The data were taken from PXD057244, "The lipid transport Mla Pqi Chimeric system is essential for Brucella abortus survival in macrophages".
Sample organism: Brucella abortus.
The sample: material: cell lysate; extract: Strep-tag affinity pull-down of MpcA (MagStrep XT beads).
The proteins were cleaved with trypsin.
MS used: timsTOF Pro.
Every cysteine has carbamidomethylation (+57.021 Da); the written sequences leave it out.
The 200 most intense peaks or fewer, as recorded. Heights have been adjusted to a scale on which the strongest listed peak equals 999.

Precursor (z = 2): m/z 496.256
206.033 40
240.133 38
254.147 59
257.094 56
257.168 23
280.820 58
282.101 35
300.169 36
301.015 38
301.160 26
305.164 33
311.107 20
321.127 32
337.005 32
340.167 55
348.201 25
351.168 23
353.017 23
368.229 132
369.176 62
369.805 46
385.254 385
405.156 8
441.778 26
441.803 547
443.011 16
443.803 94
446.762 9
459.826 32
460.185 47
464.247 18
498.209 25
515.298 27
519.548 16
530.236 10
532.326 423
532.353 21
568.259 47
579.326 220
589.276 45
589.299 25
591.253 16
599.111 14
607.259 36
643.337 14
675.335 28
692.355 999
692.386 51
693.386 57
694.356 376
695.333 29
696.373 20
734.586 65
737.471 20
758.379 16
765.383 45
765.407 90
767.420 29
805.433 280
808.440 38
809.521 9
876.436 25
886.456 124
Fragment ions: 385.25: y3 +PIR, 532.33: y4 +F, 692.36: y5 +C, 805.43: y6 +I, 460.19: b4, 607.26: b5 +F, 368.23: y3-NH3, 515.30: y4-NH3, 675.34: y5-NH3, 405.16: int. CFP
Candidates:
1. DAICFPIR 99%
Theoretical neutral mass: 990.4957 Da
Intensity explained: 44%
Bonds covered: 4 of 7
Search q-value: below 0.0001
Source protein: Uncharacterized protein (BruAb2_0603, Q578B9)
Protein's organism: Brucella abortus
Measured neutral mass: 990.497 Da
Stretches of unproven order: D1-A2, P6-R8